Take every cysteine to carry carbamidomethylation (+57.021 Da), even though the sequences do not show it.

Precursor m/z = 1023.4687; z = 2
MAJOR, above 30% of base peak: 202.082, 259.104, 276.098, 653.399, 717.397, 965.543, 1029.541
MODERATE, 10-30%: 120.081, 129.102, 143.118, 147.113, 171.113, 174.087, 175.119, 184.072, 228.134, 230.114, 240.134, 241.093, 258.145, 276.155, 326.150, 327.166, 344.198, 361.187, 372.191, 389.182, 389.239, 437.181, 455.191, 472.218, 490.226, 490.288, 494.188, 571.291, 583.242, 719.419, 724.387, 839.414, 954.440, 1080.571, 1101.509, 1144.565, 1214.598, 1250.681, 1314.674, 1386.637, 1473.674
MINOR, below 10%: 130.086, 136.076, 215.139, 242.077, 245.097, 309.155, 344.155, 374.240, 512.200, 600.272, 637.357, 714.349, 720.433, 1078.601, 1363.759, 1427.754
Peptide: NSGINSSGDIFDDSFTIEK, toss-up; else NSGINSSGDIFDDSFTLEK, toss-up
Observed mass: 2044.923 Da
Annotated peaks for the first candidate: 120.08 Imm-F, 129.10 y1-H2O, 130.09 y1-NH3, 147.11 y1, 174.09 a2, 184.07 b2-H2O, 202.08 b2, 241.09 b3-H2O, 242.08 b3-NH3, 258.15 y2-H2O, 259.10 b3, 276.16 y2, 372.19 b4, 389.24 y3, 490.29 y4, 637.36 y5, 724.39 y6, 839.41 y7, 954.44 y8, 1101.51 y9, 1214.60 y10, 1386.64 y12, 1473.67 y13

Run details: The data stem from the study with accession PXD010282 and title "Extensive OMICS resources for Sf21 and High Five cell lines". The study covers Spodoptera frugiperda and Trichoplusia ni. Experimental condition: strain: Sf21; material: cells; extract: tryptic peptides, high pH reversed-phase prefractionated; method: MaxQuant Andromeda peak list, HCD FTMS. The sample was digested using trypsin. Note that fragments of known charge are reported as if singly charged.